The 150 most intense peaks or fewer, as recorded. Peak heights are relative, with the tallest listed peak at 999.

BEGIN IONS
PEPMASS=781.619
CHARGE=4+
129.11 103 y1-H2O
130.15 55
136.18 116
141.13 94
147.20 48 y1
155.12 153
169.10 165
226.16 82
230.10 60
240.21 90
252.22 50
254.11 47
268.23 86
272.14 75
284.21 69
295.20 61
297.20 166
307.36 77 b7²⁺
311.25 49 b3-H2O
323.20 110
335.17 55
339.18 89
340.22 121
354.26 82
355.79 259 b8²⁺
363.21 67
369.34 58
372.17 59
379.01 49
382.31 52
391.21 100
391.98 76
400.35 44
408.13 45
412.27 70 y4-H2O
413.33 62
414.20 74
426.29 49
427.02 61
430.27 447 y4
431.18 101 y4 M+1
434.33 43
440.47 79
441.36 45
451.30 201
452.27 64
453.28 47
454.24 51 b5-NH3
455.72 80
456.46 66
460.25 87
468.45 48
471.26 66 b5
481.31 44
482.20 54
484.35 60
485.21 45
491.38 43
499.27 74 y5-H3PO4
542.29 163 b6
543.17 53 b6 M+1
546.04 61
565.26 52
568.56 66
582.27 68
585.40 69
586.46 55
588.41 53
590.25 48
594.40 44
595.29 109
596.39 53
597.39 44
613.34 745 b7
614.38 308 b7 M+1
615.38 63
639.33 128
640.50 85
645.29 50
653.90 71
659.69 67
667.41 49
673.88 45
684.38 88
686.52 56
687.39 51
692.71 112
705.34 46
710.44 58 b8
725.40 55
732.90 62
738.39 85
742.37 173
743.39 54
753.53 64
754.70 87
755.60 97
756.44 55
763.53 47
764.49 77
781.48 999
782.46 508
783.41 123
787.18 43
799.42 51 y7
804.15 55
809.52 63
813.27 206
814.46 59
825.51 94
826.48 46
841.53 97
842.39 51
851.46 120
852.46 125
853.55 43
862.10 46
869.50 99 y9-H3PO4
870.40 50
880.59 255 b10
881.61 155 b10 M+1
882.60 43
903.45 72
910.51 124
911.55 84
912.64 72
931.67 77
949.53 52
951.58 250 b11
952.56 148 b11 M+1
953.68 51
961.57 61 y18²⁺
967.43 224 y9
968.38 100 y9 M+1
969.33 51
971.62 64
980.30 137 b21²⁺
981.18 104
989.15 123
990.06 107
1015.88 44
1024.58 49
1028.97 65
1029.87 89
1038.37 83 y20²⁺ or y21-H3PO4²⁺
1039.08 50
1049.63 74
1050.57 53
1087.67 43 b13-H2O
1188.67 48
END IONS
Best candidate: KAEAAAAPAVAPGPAQPGHVS(+79.97)PTPATTS(+79.97)PGEK (0.50); or KAEAAAAPAVAPGPAQPGHVSPT(+79.97)PATTS(+79.97)PGEK (0.30); or KAEAAAAPAVAPGPAQPGHVS(+79.97)PTPAT(+79.97)TSPGEK (0.05); or KAEAAAAPAVAPGPAQPGHVS(+79.97)PTPATT(+79.97)SPGEK (0.05)
From protein: Numb-like protein (Numbl, O08919)
Protein positions: 243-274
Species: Mus musculus
Precursor neutral mass: 3122.447 Da

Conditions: organism=Mus musculus. Run on Orbitrap Fusion Lumos. The fragment scans are low resolution (about ±0.5 m/z).